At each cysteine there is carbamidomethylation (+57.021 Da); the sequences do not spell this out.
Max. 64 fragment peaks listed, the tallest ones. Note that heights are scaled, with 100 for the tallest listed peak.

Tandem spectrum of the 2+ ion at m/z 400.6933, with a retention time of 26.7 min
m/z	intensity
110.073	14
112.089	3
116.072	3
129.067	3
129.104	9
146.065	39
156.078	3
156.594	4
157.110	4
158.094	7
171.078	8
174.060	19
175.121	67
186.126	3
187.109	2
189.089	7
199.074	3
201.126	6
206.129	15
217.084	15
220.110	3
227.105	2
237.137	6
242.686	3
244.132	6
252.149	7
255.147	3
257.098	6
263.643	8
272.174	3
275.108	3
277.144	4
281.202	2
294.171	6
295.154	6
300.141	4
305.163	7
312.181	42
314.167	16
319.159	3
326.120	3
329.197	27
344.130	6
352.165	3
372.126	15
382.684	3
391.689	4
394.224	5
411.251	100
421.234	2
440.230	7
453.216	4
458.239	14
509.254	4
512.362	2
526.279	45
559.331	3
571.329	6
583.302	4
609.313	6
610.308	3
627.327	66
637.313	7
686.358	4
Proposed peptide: [Acetyl]-MTDVHR (99%)
PTMs: acetylation on the N-terminus; Calculated mass: 799.3647 Da; Share of listed intensity explained: 74%; Cleavages seen: 5 of 5; Taxon: Homo sapiens; Measured neutral mass: 799.372 Da; Order not shown by the fragments: none
Peaks accounted for:
immonium H	110.073
immonium R-17	112.089
a(1)	146.065
y(1)-18	157.110
y(1)-17	158.094
b(1)	174.060
y(1)	175.121
int(TD-28)	189.089
int(TD-18)	199.074
int(TD)	217.084
int(VH)	237.137
b(2)-18	257.098
y(4)(2+)	263.643
b(2)	275.108
y(2)-18	294.171
y(2)-17	295.154
y(5)-18(2+)	305.163
y(2)	312.181
y(5)(2+)	314.167
int(DVH)	352.165
b(3)-18	372.126
p-18(2+)	391.689
y(3)-17	394.224
y(3)	411.251
int(TDVH)	453.216
y(4)-17	509.254
y(4)	526.279
y(5)-18	609.313
y(5)	627.327

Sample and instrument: Sampled organism(s): Homo sapiens. Peptide fragmentation: HCD.